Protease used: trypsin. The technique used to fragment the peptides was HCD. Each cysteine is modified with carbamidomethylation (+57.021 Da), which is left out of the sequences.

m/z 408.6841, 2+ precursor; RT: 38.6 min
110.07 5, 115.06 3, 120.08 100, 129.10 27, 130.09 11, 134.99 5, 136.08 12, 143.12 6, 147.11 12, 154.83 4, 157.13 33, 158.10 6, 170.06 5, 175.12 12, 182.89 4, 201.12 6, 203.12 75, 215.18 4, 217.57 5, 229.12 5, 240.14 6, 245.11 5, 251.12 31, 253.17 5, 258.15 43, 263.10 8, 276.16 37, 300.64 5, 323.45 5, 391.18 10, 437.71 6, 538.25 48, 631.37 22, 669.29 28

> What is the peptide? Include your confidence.
FMFDEK
Confidence: confident, 99%

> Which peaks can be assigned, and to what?
120.08: F immonium; 129.10: y1-H2O; 130.09: y1-NH3; 147.11: y1; 251.12: a2; 258.15: y2-H2O; 263.10: int FD; 276.16: y2; 391.18: y3; 538.25: y4; 669.29: y5

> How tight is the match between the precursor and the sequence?
m/z calculated: 408.6835. Resulting error: +1.6 ppm.

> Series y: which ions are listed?
y1, y2, y3, y4 and y5.

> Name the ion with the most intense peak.
m/z 120.08 is assigned as F immonium, that is, the immonium ion of phenylalanine.